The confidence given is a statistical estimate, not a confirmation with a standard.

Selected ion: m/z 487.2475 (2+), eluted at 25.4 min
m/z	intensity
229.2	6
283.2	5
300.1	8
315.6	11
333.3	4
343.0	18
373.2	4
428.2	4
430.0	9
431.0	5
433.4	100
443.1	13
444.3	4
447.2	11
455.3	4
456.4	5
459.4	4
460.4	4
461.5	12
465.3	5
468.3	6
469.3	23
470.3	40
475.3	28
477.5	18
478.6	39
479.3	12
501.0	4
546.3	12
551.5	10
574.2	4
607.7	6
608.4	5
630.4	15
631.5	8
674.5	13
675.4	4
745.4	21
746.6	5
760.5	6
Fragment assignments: y(2) = 333.3 | y(3) = 447.2 | y(4) = 546.3 | y(5) = 674.5 | y(6) = 745.4 | y(6)++ = 373.2 | b(2) = 229.2 | b(3) = 300.1 | b(4) = 428.2 | b(3)-NH3 = 283.2 | parent-H2O++ = 478.6 | y(5) 13C = 675.4 | y(6) 13C = 746.6
Best match: NNAQVNWK, very strong
Modifications: none; Elemental formula: C42H64N14O13; Monoisotopic mass: 972.4777 Da; Intensity explained: 27%; Measured neutral mass: 972.480 Da

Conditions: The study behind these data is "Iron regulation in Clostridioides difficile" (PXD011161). Sample from Clostridioides difficile 050-P50-2011. Recorded for this sample: material: cells (cytoplasmic proteome); genotype: wild type; treatment: high iron; dose: 15 µM iron; time: exponential growth phase; medium: Clostridium difficile minimal medium (CDMM). Protease: trypsin. The mass spectrometer used was LTQ Orbitrap Elite, with CID as the fragmentation method. Low-resolution MS/MS; allow 0.5 m/z on fragment masses.